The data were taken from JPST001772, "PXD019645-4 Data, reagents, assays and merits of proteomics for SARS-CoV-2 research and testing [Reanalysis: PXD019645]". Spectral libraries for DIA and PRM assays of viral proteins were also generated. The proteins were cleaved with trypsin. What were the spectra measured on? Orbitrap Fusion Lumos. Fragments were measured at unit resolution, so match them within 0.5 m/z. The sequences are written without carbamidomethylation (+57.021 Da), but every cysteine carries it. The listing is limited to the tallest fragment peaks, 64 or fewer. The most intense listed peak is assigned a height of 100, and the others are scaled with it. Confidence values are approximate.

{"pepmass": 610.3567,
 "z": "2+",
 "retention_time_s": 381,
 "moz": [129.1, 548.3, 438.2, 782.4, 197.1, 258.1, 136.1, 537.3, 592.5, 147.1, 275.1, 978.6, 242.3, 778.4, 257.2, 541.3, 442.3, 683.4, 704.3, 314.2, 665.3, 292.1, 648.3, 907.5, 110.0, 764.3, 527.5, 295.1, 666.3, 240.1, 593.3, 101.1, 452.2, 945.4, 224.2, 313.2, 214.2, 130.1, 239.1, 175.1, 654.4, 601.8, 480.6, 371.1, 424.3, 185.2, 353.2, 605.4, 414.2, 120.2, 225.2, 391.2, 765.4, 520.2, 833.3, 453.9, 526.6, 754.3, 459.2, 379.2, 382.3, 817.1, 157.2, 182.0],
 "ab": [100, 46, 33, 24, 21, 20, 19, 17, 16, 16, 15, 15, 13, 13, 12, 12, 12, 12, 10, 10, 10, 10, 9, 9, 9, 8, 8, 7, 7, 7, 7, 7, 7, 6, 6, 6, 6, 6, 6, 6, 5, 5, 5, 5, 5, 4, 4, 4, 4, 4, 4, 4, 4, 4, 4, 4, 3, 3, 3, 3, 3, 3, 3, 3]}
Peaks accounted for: 147.1 y1 +K | 275.1 y2 +Q | 438.2 y3 +Y | 665.3 y5 +QV | 778.4 y6 +L | 907.5 y7 +E | 978.6 y8 +A | 242.3 b2 +KL | 313.2 b3 +A | 442.3 b4 +E | 683.4 b6 +LQ | 782.4 b7 +V | 945.4 b8 +Y | 129.1 y1-H2O | 257.2 y2-H2O | 258.1 y2-NH3 | 520.2 y4-NH3 | 648.3 y5-NH3 | 224.2 b2-H2O | 424.3 b4-H2O | 101.1 a1 | 214.2 a2 | 414.2 a4 | 537.3 y4 or b5-H2O | 136.1 Y immonium
Candidate: KLAELQVYQK
Confidence: almost certain
Other contenders: n/a
Theoretical neutral mass: 1218.6972 Da
Mass error: +1.3 ppm
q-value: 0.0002
Precursor neutral mass: 1218.699 Da
Stretches of unproven order: K1-L2